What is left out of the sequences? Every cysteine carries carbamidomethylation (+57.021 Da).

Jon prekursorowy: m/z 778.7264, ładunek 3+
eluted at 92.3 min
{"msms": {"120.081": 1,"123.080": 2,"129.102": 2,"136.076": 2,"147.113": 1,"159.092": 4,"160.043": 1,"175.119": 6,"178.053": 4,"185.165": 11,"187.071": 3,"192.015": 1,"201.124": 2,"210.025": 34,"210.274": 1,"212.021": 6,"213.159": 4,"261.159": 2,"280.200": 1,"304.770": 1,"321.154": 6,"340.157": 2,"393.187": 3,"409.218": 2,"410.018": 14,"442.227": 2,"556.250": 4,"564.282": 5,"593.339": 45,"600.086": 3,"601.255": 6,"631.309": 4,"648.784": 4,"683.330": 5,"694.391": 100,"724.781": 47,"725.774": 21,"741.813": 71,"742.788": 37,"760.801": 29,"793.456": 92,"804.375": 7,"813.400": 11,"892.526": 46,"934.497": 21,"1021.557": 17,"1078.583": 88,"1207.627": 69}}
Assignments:
* 136.076 = imm(Y)
* 159.092 = imm(W)
* 175.119 = y1
* 185.165 = a2
* 187.071 = int. GE
* 201.124 = int. VT
* 213.159 = b2
* 321.154 = y2-NH3
* 442.227 = b4
* 564.282 = b10++
* 593.339 = y5
* 648.784 = b12-NH3++
* 694.391 = y6
* 793.456 = y7
* 813.400 = b8
* 892.526 = y8
* 1021.557 = y9
* 1078.583 = y10
* 1207.627 = y11
Peptide: LVNDKGGEWQEGEVVTGVVYR
Certainty: 0.99
Modified residues: none
Chemical formula: C103H160N28O34
Theoretical neutral mass: 2333.1652 Da
Share of listed intensity explained: 61%
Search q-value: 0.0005
From protein: Squalene monooxygenase (CHLRE_17g734644v5, A0A2K3CR99)
Organism: Chlamydomonas reinhardtii
Neutral mass: 2333.157 Da
Residues whose order the peaks leave open: L1-V2, N3-D4, K5-E8, W9-Q10, G17-Y20

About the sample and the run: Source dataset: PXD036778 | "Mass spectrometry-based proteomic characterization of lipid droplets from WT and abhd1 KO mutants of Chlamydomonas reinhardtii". The sample under study is from Chlamydomonas reinhardtii. Lipid droplets isolated by sucrose gradient flotation from French-press lysed N-starved cells, detergent and salt washed, trypsin digested, nanoLC-MS/MS on Q Exactive HF, label-free. Experimental condition: material: isolated lipid droplets; treatment: nitrogen starvation; genotype: wild type. Enzyme: trypsin. Instrument of acquisition: Q Exactive HF.